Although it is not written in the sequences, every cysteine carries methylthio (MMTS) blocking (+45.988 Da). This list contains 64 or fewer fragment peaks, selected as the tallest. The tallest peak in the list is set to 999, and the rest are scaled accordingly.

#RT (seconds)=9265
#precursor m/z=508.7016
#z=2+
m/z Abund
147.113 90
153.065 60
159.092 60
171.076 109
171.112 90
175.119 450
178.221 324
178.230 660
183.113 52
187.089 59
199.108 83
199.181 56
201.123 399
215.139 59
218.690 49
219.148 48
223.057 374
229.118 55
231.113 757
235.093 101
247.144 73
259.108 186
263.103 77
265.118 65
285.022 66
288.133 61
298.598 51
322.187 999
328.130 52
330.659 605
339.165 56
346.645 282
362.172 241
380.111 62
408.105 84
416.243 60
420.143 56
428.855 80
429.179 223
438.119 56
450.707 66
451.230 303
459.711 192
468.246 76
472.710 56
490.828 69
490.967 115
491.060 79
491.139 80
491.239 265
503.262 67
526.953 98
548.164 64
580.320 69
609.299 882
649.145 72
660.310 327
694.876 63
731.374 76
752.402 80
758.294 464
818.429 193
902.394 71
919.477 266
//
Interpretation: (pyro)-QFCTGEFR
Reliability: secure, 98%
Mods: cyclisation to pyroglutamate on the N-terminus; Molecular formula: C44H61N11O13S2; Calculated mass: 1015.3892 Da; Error: -0.5 ppm; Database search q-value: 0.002
Explained peaks:
- y1, 175.119
- a2, 231.113
- b2, 259.108
- y2, 322.187
- a3, 380.111
- b3, 408.105
- y3, 451.230
- b4-18, 491.139
- b5-18, 548.164
- y5, 609.299
- y6, 758.294

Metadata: The specimen is from Mus musculus. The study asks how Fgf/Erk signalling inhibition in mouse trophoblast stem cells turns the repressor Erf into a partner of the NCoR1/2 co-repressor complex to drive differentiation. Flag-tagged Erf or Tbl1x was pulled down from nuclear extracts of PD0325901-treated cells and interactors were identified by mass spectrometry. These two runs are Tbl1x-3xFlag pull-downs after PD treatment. Conditions of this sample: strain: TSGFP trophoblast stem cell line; material: trophoblast stem cells; genotype: Tbl1x-3xFlag overexpression; treatment: PD0325901; dose: 3 µM; extract: anti-FLAG co-immunoprecipitation of nuclear extract, on-bead digest; method: Orbitrap Fusion Lumos. Proteins were subjected to digestion with trypsin. Dissociation method: HCD.